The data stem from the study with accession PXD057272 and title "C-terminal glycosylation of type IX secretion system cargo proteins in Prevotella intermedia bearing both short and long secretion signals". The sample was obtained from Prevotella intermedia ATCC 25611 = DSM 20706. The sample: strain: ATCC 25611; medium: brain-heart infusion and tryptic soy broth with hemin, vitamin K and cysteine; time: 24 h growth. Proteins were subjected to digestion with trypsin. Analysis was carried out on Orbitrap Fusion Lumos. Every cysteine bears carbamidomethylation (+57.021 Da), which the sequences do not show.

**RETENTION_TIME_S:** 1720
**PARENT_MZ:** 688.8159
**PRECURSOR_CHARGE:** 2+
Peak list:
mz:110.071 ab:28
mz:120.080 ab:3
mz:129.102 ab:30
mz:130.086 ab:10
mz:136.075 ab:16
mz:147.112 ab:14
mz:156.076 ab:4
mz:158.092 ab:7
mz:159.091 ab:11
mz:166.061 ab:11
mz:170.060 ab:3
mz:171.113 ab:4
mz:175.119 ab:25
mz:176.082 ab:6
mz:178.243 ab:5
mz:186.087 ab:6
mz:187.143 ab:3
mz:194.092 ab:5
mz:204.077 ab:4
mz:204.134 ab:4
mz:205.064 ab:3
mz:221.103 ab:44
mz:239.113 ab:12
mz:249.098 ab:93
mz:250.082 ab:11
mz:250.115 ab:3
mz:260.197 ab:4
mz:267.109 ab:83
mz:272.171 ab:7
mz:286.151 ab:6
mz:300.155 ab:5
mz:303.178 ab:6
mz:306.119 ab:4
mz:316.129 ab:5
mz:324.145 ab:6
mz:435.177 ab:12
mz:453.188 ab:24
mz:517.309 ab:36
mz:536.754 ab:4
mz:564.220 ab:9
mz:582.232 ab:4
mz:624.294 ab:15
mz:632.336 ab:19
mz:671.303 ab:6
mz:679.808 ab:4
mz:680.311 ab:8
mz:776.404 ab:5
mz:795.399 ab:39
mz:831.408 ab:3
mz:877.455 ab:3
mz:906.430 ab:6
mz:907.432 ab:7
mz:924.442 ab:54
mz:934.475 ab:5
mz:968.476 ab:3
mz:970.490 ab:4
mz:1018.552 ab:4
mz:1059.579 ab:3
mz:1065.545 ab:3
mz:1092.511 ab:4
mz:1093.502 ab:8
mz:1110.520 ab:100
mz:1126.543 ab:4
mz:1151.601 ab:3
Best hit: EHWEYDTIQR 99%
Elemental formula: C61H85N17O20; Precursor mass error: +1.1 ppm; Matched intensity: 72%; Backbone bonds with an ion: 8 of 9; From protein: ATPase (PIOMA14_I_1437, A0A0S3UKA3); Residues: 173-182
Assigned peaks: 1110.520 y8 | 249.098 b2-H2O | 267.109 b2 | 924.442 y7 | 795.399 y6 | 517.309 y4 | 110.071 immonium H | 175.119 y1 | 453.188 b3 | 632.336 y5 | 136.075 immonium Y | 624.294 y9 2+ | 239.113 a2 | 435.177 b3-H2O | 159.091 immonium W | 564.220 b4-H2O | 1093.502 y8-NH3 | 158.092 y1-NH3 | 907.432 y7-H2O isotope | 286.151 y2-NH3 | 324.145 int HW | 906.430 y7-H2O | 303.178 y2 | 316.129 int WE | 1092.511 y8-H2O | 679.808 p-H2O 2+ | 582.232 b4